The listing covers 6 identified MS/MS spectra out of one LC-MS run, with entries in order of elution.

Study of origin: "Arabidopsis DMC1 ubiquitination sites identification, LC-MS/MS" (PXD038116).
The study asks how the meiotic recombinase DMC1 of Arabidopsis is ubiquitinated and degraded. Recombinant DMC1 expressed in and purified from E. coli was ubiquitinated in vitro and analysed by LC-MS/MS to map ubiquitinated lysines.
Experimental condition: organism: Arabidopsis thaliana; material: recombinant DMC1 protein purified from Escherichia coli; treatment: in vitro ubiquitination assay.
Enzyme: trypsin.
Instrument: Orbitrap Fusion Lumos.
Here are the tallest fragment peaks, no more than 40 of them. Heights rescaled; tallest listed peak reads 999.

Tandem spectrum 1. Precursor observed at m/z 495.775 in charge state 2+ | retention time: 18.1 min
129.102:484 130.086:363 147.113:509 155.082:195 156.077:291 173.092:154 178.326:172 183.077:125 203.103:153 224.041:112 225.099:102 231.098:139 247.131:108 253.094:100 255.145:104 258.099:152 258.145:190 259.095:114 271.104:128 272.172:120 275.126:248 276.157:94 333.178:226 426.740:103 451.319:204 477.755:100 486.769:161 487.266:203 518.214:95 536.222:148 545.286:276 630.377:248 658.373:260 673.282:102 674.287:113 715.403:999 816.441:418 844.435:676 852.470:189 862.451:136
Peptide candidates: {"RIC(pam)TLGEK": "very likely, 95%"}
Bond coverage: 4 of 7
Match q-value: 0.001
Labelled peaks:
y(1) 147.113
y(2) 276.157
y(3) 333.178
b(4) 545.286
b(5) 658.373
b(6) 715.403
b(7) 844.435
y(1)-H2O 129.102
y(1)-NH3 130.086
y(2)-H2O 258.145
y(7)-H2O 816.441
a(5) 630.377
precursor-H2O++ 486.769
precursor-NH3++ 487.266

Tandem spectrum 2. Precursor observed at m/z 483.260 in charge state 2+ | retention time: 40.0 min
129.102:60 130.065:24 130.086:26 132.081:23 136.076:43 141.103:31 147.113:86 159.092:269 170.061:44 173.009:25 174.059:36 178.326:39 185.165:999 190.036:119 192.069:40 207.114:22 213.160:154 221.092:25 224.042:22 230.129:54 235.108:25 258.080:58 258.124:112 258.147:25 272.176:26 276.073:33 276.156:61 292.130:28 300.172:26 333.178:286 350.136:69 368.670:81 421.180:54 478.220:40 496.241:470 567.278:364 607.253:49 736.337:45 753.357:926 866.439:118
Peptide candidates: {"VIWAYGEK": "near certain, 99%"}
Bond coverage: 7 of 7
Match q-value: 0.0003
Labelled peaks:
y(1) 147.113
y(2) 276.156
y(3) 333.178
y(4) 496.241
y(5) 567.278
y(6) 753.357
y(7) 866.439
b(2) 213.160
y(1)-H2O 129.102
y(1)-NH3 130.086
y(2)-H2O 258.147
y(6)-NH3 736.337
y(6)-NH3++ 368.670
a(2) 185.165
int(AY-CO) 207.114
int(YG) 221.092
int(WA-CO) 230.129
int(AY) 235.108
int(WA) 258.124
int(IW-CO) 272.176
int(AYG) 292.130
int(IW) 300.172
int(YGE) 350.136
imm. Y 136.076
imm. W 159.092

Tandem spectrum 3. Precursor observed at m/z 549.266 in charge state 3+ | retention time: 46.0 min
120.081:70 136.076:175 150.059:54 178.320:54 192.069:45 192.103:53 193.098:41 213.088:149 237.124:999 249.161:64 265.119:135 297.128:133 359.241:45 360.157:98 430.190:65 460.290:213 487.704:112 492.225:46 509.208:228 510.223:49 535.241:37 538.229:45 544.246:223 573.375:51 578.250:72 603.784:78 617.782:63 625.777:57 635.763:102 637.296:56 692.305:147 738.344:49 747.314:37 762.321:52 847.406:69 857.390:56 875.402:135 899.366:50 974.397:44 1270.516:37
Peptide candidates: {"DGGAQHFADC(pam)ITAIR": "very likely, 90%"}
Bond coverage: 4 of 14
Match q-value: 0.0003
Labelled peaks:
y(3) 359.241
y(4) 460.290
y(5) 573.375
b(9) 899.366
b(12)-NH3 1270.516
b(12)-NH3++ 635.763
imm. F 120.081

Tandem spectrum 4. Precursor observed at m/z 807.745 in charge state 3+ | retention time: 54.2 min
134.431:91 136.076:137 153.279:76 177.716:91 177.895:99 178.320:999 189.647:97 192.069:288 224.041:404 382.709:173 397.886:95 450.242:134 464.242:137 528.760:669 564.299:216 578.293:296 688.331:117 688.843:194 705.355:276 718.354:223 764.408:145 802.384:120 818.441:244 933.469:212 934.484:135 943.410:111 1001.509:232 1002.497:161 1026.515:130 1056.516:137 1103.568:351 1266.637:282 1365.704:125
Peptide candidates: {"LLREDHYEVYGLDIGSDAISR": "very likely, 90%"}
Bond coverage: 9 of 20
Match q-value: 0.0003
Labelled peaks:
y(7) 705.355
y(8) 818.441
y(9) 933.469
y(11) 1103.568
y(12) 1266.637
y(13) 1365.704
b(6) 764.408
b(6)++ 382.709
b(7)++ 464.242
b(8) 1056.516
b(8)++ 528.760
b(9)++ 578.293
b(11)++ 688.331
b(13)++ 802.384
imm. Y 136.076

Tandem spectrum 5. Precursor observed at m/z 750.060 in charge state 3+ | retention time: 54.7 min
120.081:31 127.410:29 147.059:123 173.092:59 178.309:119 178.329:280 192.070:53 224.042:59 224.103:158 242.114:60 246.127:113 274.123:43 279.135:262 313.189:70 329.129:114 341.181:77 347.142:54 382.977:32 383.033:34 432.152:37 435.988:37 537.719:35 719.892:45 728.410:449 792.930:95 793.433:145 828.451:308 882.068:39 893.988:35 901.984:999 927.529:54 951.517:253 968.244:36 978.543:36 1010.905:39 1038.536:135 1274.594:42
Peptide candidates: {"ATC(pam)VFAEPQFRPAVVESVAR": "very likely, 90%"}
Bond coverage: 7 of 19
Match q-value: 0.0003
Labelled peaks:
y(9) 927.529
y(13)++ 728.410
y(14)++ 792.930
y(15)++ 828.451
y(16)++ 901.984
y(17)++ 951.517
y(18)++ 1038.536
b(2) 173.092
b(3) 347.142
y(13)-NH3++ 719.892
b(3)-H2O 329.129
int(C(pam)V-CO) 246.127
int(C(pam)V) 274.123
imm. F 120.081
y(14)++ isotope 793.433

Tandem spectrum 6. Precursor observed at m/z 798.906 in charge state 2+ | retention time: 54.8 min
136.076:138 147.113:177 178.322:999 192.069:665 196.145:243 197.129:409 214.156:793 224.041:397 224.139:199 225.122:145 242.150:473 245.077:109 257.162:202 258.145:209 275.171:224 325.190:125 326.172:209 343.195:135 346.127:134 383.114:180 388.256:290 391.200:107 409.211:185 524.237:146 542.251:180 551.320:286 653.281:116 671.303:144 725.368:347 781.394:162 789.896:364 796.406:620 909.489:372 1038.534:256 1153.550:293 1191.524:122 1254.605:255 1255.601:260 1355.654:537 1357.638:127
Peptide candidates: {"QLTTDEIAC(pam)YLQK": "near certain, 99%"}
Bond coverage: 11 of 12
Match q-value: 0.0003
Labelled peaks:
y(1) 147.113
y(2) 275.171
y(3) 388.256
y(4) 551.320
y(5) 725.368
y(6) 796.406
y(7) 909.489
y(8) 1038.534
y(9) 1153.550
y(10) 1254.605
y(11) 1355.654
b(2) 242.150
b(3) 343.195
y(2)-H2O 257.162
y(2)-NH3 258.145
b(2)-H2O 224.139
b(2)-NH3 225.122
b(3)-H2O 325.190
b(3)-NH3 326.172
b(5)-NH3 542.251
a(2) 214.156
precursor-H2O++ 789.896
int(DE) 245.077
int(TDE) 346.127
imm. Y 136.076
y(10) isotope 1255.601